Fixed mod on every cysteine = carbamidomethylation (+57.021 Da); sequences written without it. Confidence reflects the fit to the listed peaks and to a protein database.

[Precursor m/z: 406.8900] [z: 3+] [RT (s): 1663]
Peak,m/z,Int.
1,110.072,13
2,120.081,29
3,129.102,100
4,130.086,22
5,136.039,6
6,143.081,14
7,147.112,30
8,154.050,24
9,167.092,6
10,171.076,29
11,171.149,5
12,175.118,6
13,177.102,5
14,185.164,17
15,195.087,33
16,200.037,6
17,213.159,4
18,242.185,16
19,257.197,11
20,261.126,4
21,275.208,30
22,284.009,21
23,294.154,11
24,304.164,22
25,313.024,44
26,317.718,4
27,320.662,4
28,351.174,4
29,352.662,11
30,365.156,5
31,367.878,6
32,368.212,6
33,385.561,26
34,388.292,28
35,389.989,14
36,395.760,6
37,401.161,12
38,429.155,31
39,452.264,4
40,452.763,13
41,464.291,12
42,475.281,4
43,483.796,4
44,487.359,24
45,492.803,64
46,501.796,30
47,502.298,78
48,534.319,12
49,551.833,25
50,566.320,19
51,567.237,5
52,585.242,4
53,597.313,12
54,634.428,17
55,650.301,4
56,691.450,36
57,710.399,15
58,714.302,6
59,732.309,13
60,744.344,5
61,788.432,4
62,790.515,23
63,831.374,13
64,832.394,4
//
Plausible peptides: {"SM(ox)GHVGFVIKK": "strong"}
Modified residues: oxidation on M2; Mass error: -8.9 ppm; Explained intensity: 59%; Cleavages seen: 10 of 10; Stretches of unproven order: none
Explained peaks:
129.102 → y1-H2O
492.803 → y9++
691.450 → y6
429.155 → b4
275.208 → y2
147.112 → y1
171.076 → b2-CH4SO
120.081 → F immonium
388.292 → y3
385.561 → precursor-CH4SO+++
487.359 → y4
790.515 → y7
130.086 → y1-NH3
304.164 → internal VGF
566.320 → y10++
634.428 → y5
732.309 → b7
831.374 → b8
110.072 → H immonium
464.291 → y8++
534.319 → y10-CH4SO++
401.161 → a4
257.197 → y2-H2O
294.154 → internal GHV
395.760 → y7++
714.302 → b7-H2O
567.237 → b6-H2O
365.156 → b4-CH4SO
317.718 → y5++
585.242 → b6
351.174 → internal GHVG

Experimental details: Sampled organism(s): Homo sapiens. The spectra were recorded with HCD fragmentation.